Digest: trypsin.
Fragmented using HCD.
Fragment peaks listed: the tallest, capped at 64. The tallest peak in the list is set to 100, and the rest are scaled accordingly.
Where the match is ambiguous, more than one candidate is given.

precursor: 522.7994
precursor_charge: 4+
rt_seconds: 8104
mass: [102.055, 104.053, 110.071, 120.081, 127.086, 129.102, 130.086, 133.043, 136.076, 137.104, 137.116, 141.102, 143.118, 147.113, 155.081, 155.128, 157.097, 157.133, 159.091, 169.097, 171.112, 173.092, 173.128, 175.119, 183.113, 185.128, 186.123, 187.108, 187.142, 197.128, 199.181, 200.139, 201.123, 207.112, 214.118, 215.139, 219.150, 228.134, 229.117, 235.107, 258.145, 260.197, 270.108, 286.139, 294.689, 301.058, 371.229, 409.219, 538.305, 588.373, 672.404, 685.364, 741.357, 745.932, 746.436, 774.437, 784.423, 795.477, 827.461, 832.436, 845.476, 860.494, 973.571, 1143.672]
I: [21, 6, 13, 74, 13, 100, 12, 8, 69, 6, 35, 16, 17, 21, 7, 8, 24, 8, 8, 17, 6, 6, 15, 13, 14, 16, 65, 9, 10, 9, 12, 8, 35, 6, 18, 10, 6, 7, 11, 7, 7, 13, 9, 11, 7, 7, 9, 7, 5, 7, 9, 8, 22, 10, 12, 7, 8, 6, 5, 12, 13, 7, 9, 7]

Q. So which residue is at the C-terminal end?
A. Lysine, K.

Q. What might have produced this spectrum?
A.
  NVGVEVFSLGIKAADAKELK, 99%

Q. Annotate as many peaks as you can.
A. 102.055 (immonium E), 120.081 (immonium F), 129.102 (y1-H2O), 130.086 (y1-NH3), 147.113 (y1), 186.123 (a2), 214.118 (b2), 258.145 (int SLG), 260.197 (y2), 286.139 (int GVE), 294.689 (y5^2+), 371.229 (y3-H2O), 588.373 (y5), 672.404 (y13^2+), 745.932 (y14^2+), 746.436 (y14^2+ 13C), 774.437 (y7), 795.477 (y15^2+), 827.461 (y8-H2O), 832.436 (b8), 845.476 (y8), 973.571 (y9), 1143.672 (y11)